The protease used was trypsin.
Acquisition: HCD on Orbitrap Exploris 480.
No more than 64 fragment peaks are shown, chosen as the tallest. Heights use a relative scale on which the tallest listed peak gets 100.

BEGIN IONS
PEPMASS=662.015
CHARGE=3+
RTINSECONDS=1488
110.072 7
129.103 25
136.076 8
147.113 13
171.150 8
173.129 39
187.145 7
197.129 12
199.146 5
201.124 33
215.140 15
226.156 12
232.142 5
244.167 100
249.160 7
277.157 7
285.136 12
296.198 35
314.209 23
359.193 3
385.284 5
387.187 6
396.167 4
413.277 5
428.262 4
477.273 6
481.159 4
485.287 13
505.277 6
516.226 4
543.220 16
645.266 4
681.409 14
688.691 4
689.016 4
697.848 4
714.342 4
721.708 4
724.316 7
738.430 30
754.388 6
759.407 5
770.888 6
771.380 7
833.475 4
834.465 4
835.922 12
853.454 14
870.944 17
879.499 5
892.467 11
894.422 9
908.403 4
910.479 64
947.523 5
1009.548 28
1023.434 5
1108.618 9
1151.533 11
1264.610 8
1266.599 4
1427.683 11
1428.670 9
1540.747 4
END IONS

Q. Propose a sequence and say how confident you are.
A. SLIYLKDEKGLYSDDPK
Estimated probability: 0.99

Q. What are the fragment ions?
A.
- 129.103: y1-H2O
- 136.076: immonium Y
- 147.113: y1
- 173.129: a2
- 201.124: b2
- 226.156: y2-H2O
- 244.167: y2
- 249.160: int. IY-CO
- 277.157: int. IY
- 296.198: b3-H2O
- 314.209: b3
- 359.193: y3
- 477.273: b4
- 481.159: int. YSDD
- 697.848: y12(2+)
- 724.316: y6
- 754.388: y13(2+)
- 833.475: b7
- 835.922: y14(2+)
- 870.944: b15(2+)
- 892.467: y15(2+)
- 894.422: y8
- 1266.599: y11
Apparently also in the isolation window: LTVVGDGPVGPVGR [z=2] - b2 215.140, y2 232.142, b4 413.277, y4 428.262, y5 485.287, y7 681.409, y8 738.430, y9 853.454, y10 910.479, y11 1009.548, y12 1108.618